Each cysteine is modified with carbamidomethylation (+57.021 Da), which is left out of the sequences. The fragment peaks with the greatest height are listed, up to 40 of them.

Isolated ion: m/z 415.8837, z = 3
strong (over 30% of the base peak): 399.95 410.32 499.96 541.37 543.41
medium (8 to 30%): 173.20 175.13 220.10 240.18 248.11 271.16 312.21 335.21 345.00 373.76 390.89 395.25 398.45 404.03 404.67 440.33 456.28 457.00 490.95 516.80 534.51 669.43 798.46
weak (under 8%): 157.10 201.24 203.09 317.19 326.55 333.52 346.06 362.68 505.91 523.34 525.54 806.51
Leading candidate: CSSLEKTKHR (99%)
Elemental formula: C50H88N18O17S
Theoretical neutral mass: 1244.6296 Da
Intensity explained: 73%
Bonds covered: 9 of 9
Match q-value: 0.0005
Observed mass: 1244.629 Da
Order not fixed by the main ion series: none
Fragment ions:
m/z 175.13: y(1)
m/z 220.10: a(2)
m/z 248.11: b(2)
m/z 271.16: y(4) 2+
m/z 312.21: y(2)
m/z 317.19: b(3)-H2O
m/z 333.52: y(8) 3+
m/z 335.21: b(3) or y(5) 2+
m/z 362.68: y(9) 3+
m/z 390.89: y(6)-H2O 2+
m/z 399.95: y(6) 2+
m/z 404.03: b(7) 2+
m/z 440.33: y(3)
m/z 456.28: y(7) 2+
m/z 490.95: y(8)-H2O 2+
m/z 499.96: y(8) 2+
m/z 523.34: y(4)-H2O
m/z 534.51: y(9)-H2O 2+
m/z 541.37: y(4)
m/z 543.41: y(9) 2+
m/z 669.43: y(5)
m/z 798.46: y(6)
m/z 806.51: b(7)

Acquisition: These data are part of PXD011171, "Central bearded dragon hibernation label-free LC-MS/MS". Derived from Pogona vitticeps. For digestion, trypsin was used. The instrument used was Orbitrap Fusion Lumos. MS2 resolution: low (0.5 m/z tolerance).